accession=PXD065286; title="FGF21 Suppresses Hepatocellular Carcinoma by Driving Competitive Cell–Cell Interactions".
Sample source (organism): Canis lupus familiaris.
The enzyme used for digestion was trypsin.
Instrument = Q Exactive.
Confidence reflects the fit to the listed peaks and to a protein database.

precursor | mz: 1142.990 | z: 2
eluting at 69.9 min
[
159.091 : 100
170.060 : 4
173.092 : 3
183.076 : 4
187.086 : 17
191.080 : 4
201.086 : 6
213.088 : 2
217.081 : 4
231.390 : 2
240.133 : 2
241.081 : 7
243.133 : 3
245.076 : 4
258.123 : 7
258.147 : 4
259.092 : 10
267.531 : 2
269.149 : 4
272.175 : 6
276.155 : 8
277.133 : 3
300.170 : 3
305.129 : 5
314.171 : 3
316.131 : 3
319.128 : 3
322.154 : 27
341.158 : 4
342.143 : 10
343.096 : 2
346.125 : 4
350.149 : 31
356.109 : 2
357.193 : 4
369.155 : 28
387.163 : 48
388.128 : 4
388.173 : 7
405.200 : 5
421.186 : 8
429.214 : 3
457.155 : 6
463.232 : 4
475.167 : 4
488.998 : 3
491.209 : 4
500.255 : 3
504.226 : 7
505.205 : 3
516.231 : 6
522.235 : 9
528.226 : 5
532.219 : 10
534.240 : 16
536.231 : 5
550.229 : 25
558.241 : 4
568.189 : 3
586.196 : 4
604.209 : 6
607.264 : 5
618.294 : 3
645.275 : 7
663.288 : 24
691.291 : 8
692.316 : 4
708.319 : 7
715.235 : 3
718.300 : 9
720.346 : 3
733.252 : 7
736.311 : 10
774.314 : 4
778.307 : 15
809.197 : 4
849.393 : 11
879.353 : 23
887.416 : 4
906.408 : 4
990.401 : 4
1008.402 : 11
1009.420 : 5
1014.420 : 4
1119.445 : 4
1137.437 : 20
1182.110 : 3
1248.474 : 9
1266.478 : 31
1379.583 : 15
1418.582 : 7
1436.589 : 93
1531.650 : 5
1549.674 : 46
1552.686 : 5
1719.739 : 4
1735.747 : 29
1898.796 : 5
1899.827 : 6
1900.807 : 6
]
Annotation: imm W = 159.091, y12+ = 1436.589, b3+ = 387.163, y13+ = 1549.674, int(WY) = 350.149, y10+ = 1266.478, y14+ = 1735.747, b3-H2O+ = 369.155, int(WY-CO) = 322.154, b4+ = 550.229, y5+ = 663.288, y7+ = 879.353, y9+ = 1137.437, y4+ = 534.240, y6+ = 778.307, y11+ = 1379.583, y8+ = 1008.402, b6+ = 849.393, int(EE) = 259.092, b5+ = 736.311, b4-H2O+ = 532.219, y10-H2O+ = 1248.474, b5-H2O+ = 718.300, a4+ = 522.235, y2+ = 276.155, int(AWY) = 421.186, y12-H2O+ = 1418.582, y5-H2O+ = 645.275, int(EE-H2O) = 241.081, y3-NH3+ = 388.173, int(AW) = 258.123, y4-H2O+ = 516.231, b2+ = 201.086, int(WL-CO) = 272.175, y13-H2O+ = 1531.650, int(WYW) = 536.231, y15+ = 1898.796, y3+ = 405.200, int(AWYW) = 607.264, int(WLG) = 357.193, y8-H2O+ = 990.401, b2-H2O+ = 183.076, int(TD) = 217.081, y9-H2O+ = 1119.445, int(YWL) = 463.232, int(DE) = 245.076, b7+ = 906.408, y2-H2O+ = 258.147, int(ETD) = 346.125, int(EETD) = 475.167, int(LE) = 243.133, a2+ = 173.092, int(WL) = 300.170
Likeliest peptide: EAWYWLGLEEETDEEEEK, very high
Elemental formula: C102H141N21O39
Bonds covered: 15 of 17
Residues whose order the peaks leave open: E1-A2, E17-K18